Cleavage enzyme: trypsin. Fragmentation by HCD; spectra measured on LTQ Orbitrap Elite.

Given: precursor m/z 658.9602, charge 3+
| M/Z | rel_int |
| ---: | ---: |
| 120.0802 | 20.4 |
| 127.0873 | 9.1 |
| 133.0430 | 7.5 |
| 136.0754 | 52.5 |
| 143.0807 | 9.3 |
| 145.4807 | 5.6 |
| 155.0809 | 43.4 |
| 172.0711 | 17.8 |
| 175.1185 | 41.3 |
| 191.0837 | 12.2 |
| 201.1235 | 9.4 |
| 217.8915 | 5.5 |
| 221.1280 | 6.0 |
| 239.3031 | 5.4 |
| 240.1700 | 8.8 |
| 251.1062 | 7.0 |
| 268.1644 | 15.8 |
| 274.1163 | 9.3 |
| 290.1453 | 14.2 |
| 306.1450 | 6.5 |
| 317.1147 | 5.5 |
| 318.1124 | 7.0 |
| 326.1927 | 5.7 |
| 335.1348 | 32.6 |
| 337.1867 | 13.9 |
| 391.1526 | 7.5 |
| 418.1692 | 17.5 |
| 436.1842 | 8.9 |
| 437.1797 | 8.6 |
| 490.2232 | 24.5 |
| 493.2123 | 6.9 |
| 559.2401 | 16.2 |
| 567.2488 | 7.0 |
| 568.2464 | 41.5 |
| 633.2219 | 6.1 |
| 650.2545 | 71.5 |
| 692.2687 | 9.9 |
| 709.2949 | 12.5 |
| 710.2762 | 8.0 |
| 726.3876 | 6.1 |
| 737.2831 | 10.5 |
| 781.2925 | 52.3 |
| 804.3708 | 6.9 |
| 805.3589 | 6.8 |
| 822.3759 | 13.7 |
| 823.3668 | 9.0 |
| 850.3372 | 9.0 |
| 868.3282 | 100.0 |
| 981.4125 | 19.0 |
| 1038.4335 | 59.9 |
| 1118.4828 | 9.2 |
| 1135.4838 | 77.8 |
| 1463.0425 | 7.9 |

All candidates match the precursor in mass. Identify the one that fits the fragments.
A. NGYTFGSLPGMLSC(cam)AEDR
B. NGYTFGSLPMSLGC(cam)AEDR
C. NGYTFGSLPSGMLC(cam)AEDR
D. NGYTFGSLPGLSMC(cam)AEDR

D

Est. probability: 99%
Fragment ions: immonium F = 120.0802; int. PG-CO = 127.0873; immonium C(cam) = 133.0430; immonium Y = 136.0754; int. PG = 155.0809; b2 = 172.0711; y1 = 175.1185; int. SL = 201.1235; int. LPG = 268.1644; y2 = 290.1453; int. TFG = 306.1450; y5-NH3++ = 317.1147; b3 = 335.1348; y6++ = 391.1526; b4-H2O = 418.1692; b4 = 436.1842; y4 = 490.2232; y10-H2O++ = 559.2401; y10++ = 568.2464; y5 = 650.2545; b7-H2O = 709.2949; b7-NH3 = 710.2762; y6 = 781.2925; b8-H2O = 822.3759; b8-NH3 = 823.3668; y7 = 868.3282; y8 = 981.4125; y9 = 1038.4335; y10 = 1135.4838